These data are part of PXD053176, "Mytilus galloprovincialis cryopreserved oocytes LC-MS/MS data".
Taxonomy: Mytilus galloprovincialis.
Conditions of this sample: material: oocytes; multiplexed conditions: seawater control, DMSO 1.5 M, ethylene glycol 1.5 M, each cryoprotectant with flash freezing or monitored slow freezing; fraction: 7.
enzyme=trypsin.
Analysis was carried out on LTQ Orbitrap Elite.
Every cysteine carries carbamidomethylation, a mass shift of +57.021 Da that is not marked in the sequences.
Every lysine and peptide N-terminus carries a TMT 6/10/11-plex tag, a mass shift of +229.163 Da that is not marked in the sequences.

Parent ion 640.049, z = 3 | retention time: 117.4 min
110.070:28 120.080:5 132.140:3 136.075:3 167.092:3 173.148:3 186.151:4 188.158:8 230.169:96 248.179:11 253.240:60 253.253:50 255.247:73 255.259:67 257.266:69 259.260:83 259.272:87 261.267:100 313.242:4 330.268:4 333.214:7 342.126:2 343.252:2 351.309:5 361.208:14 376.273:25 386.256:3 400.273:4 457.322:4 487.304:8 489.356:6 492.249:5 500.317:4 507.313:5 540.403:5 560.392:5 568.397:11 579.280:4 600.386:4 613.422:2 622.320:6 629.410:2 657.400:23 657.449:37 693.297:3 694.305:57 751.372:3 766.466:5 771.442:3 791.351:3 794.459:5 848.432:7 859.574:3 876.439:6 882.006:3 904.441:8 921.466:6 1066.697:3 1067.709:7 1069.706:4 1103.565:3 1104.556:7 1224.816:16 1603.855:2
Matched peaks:
230.169 → intact tag
333.214 → a1
361.208 → b1
376.273 → y1
489.356 → y2
492.249 → b2
560.392 → y3
579.280 → b3
657.449 → y4
694.305 → b4
791.351 → b5
876.439 → a6
904.441 → b6
Matches:
- MMSDPLKPALK	0.99
Modifications: only the fixed ones
Calculated monoisotopic mass: 1917.1400 Da
Share of listed intensity explained: 25%
Bonds covered: 10 of 10
Neutral mass: 1917.125 Da
Residues the ladder does not order: none